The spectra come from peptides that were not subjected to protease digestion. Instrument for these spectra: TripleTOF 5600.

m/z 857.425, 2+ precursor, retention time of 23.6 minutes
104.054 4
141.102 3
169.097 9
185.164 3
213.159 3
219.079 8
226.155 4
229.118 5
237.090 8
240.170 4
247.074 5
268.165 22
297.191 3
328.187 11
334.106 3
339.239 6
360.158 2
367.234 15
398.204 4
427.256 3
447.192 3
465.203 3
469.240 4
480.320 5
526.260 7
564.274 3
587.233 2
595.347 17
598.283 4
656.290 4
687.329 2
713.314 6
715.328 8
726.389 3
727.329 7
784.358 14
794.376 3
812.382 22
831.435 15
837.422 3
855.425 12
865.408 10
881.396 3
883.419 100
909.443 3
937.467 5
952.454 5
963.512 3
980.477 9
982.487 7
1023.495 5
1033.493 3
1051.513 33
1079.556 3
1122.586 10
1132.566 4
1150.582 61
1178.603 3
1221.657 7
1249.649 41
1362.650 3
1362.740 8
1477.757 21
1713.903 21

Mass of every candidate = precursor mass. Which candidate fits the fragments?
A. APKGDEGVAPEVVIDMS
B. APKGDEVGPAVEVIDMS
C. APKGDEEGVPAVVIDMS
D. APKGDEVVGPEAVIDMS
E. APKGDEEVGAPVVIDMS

C; APKGDEEGVPAVVIDMS.

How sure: very high
Explained peaks: 104.05: imm M, 141.10: a2, 169.10: b2, 185.16: internal VI-CO, 213.16: internal VI, 219.08: y2-H2O, 226.16: internal PK, 229.12: internal ID, 237.09: y2, 247.07: internal DM, 268.17: internal VPA, 297.19: b3, 328.19: internal VID, 334.11: y3-H2O, 360.16: internal IDM, 367.23: internal VPAV, 398.20: internal PKGD, 427.26: internal VVID, 447.19: y4-H2O, 465.20: y4, 469.24: b5, 480.32: internal PAVVI, 526.26: b11^2, 564.27: y5, 595.35: internal PAVVID, 598.28: b6, 656.29: internal PKGDEE, 727.33: b7, 784.36: b8, 831.44: y8, 855.43: a9, 865.41: b9-H2O, 883.42: b9, 980.48: b10, 1033.49: b11-H2O, 1051.51: b11, 1122.59: a12, 1132.57: b12-H2O, 1150.58: b12, 1221.66: a13, 1249.65: b13, 1362.74: b14, 1477.76: b15